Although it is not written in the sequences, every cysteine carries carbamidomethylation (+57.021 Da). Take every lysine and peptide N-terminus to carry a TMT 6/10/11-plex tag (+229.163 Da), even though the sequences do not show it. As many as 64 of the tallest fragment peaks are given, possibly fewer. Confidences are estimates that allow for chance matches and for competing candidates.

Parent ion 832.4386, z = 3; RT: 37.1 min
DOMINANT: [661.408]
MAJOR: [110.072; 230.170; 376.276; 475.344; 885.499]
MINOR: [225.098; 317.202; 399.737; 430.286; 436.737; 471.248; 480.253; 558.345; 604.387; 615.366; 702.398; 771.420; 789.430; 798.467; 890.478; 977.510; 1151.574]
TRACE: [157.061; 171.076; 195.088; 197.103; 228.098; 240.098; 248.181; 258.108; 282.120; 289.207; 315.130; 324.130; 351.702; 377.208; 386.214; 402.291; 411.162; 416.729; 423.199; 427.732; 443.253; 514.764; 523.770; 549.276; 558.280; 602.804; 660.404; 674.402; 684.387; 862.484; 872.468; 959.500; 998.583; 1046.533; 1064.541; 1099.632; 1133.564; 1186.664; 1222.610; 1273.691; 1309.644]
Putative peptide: SIQGSSTSSSASSTLSHGEVK
P(correct): 0.99
PTMs: only the fixed ones | Formula: C97[13C]8H177N27[15N]2O40 | Mass error: +0.9 ppm | Intensity explained: 82% | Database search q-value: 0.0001 | Precursor neutral mass: 2494.294 Da
Peak assignments: immonium H at 110.072, internal-HG at 195.088, internal-SH-CO at 197.103, internal-SH at 225.098, intact tag at 230.170, internal-SHG at 282.120, a1 at 289.207, b1 at 317.202, internal-HGE at 324.130, y1 at 376.276, y5++ at 399.737, a2 at 402.291, internal-SHGE at 411.162, internal-HGEV at 423.199, b2 at 430.286, y6++ at 443.253, y2 at 475.344, b3 at 558.345, y3 at 604.387, b4 at 615.366, y4 at 661.408, a5 at 674.402, b5-H2O at 684.387, b5 at 702.398, b6-H2O at 771.420, b6 at 789.430, y5 at 798.467, a7 at 862.484, b7-H2O at 872.468, y6 at 885.499, b7 at 890.478, b8-H2O at 959.500, b8 at 977.510, y7 at 998.583, b9-H2O at 1046.533, b9 at 1064.541, y8 at 1099.632, b10-H2O at 1133.564, b10 at 1151.574, y9 at 1186.664, b11 at 1222.610, y10 at 1273.691, b12 at 1309.644

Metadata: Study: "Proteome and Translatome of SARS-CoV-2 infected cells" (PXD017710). Species of origin: Homo sapiens. Conditions of this sample: run type: fraction series; material: cells; fraction: 8. The protease used was trypsin. Acquisition: HCD on Q Exactive HF.